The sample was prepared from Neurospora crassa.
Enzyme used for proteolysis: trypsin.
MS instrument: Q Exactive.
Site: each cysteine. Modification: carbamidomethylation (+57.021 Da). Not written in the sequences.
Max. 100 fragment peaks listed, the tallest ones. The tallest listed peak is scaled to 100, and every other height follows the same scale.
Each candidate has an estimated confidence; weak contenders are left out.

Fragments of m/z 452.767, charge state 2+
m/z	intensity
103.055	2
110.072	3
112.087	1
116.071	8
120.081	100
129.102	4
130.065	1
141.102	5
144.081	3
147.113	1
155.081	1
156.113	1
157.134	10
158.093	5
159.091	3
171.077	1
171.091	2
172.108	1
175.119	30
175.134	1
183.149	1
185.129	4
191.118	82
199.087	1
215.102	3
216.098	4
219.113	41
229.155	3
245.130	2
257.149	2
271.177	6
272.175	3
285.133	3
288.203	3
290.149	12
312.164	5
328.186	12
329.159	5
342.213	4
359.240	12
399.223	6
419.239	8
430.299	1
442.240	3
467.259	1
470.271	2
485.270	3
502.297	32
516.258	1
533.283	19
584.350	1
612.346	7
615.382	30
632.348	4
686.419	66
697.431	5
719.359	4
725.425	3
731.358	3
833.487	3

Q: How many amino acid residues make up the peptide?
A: The peptide is 8 residues long.

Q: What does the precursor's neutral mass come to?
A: In daltons, 903.519, from (m/z − 1.00728) × 2.

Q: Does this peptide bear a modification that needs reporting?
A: Yes. To be listed: methylation on E5.

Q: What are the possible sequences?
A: AFALE[Methyl]ALR (very likely, 90%)

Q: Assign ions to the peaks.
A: Imm-R-NH3 112.087, Imm-F 120.081, int. AL-CO 157.134, y1-NH3 158.093, y1 175.119, int. AL 185.129, a2 191.118, int. E[Methyl]A 215.102, b2 219.113, int. LE[Methyl]-CO 229.155, int. LE[Methyl] 257.149, y2-NH3 271.177, y2 288.203, b3 290.149, int. ALE[Methyl] 328.186, y3-NH3 342.213, y3 359.240, int. ALE[Methyl]A 399.223, y4-NH3 485.270, y4 502.297, y5 615.382, y6 686.419, y7 833.487

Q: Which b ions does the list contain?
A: b2 and b3.

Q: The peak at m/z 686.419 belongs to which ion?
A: m/z 686.419 is identified as y6, representing the last 6 residues (ALEALR), charge 1+.

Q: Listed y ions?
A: y1, y2, y3, y4, y5, y6 and y7.

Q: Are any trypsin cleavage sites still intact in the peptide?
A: Count: 0.